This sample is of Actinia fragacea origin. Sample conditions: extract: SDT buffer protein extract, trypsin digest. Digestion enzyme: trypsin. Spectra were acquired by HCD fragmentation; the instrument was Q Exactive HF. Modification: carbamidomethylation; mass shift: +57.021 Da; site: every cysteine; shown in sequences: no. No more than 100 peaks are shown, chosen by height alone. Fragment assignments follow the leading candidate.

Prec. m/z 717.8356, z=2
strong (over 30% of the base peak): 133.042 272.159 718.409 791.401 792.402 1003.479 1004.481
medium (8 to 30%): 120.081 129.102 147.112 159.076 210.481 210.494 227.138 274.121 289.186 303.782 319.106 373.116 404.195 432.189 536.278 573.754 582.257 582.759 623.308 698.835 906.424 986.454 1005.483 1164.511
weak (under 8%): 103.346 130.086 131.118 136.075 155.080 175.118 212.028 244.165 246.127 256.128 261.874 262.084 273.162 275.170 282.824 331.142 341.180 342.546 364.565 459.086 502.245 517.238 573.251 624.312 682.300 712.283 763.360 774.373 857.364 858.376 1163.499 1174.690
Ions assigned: 1003.479: y_9, 791.401: y_7, 133.042: imm. C(cam), 1004.481: y_9 isotope, 272.159: b_3, 792.402: y_7 isotope, 1005.483: y_9 2nd isotope, 432.189: b_4, 159.076: b_2, 623.308: y_5, 373.116: internal-CPD, 404.195: a_4, 129.102: y_1-H2O, 536.278: y_4, 274.121: internal-LC, 582.257: y_10++, 147.112: y_1, 120.081: imm. F, 906.424: y_8, 986.454: y_9-NH3, 1164.511: y_10 isotope, 774.373: y_7-NH3, 256.128: internal-PAS, 273.162: b_3 isotope, 1163.499: y_10, 517.238: internal-PASNF, 331.142: internal-GLC, 573.251: y_10-H2O++, 246.127: internal-LC-CO, 130.086: y_1-NH3, 624.312: y_5 isotope, 244.165: a_3, 502.245: y_9++, 275.170: y_2
Leading candidate: TGLCPDPASNFQK 99%
Modifications: only the fixed ones; Molecular formula: C61H95N17O21S; Share of listed intensity explained: 70%; Bonds covered: 9 of 12; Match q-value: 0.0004; Protein match: Uncharacterized protein LOC116304369 (LOC116304369, A0A6P8IUY0)